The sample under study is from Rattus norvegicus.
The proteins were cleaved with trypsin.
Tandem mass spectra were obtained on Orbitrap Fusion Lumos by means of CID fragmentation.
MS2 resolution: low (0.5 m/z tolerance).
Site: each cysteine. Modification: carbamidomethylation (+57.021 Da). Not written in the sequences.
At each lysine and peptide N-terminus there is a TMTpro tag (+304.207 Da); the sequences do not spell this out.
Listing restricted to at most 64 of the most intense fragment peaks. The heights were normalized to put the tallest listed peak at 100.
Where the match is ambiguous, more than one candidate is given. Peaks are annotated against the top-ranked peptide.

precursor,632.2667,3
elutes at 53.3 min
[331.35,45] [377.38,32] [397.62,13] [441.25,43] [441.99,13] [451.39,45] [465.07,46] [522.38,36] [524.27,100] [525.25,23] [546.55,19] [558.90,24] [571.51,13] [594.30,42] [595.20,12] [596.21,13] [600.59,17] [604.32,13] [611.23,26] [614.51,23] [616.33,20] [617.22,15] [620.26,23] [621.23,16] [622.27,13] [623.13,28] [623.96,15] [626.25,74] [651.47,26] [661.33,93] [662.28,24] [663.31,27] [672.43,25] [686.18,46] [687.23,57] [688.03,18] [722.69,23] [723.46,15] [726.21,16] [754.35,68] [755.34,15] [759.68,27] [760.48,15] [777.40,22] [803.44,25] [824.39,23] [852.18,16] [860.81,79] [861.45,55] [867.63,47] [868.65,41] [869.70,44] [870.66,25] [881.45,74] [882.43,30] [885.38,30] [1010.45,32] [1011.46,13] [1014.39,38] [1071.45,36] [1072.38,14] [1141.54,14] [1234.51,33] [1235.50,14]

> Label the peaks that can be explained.
- 377.38: y3
- 524.27: y4
- 661.33: y5
- 331.35: y5^2
- 824.39: y6
- 881.45: y7
- 441.25: y7^2
- 1010.45: y8
- 1141.54: y9
- 571.51: y9^2
- 651.47: y10^2
- 594.30: b2
- 754.35: b3
- 885.38: b4
- 1014.39: b5
- 1071.45: b6
- 1234.51: b7
- 686.18: b8^2
- 803.44: b10^2
- 860.81: b11^2
- 626.25: p-H2O^3
- 525.25: y4 iso1
- 595.20: b2 iso1
- 662.28: y5 iso1
- 755.34: b3 iso1
- 882.43: y7 iso1
- 1011.46: y8 iso1
- 1072.38: b6 iso1
- 1235.50: b7 iso1

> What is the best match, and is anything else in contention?
1. CECMEGYHFSDR (confident)

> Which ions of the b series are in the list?
b2, b3, b4, b5, b6, b7, b8, b10 and b11.

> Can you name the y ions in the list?
y3, y4, y5, y6, y7, y8, y9 and y10.

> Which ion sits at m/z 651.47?
The ion at m/z 651.47 is y10^2, corresponding to the last 10 residues (CMEGYHFSDR), charge 2+.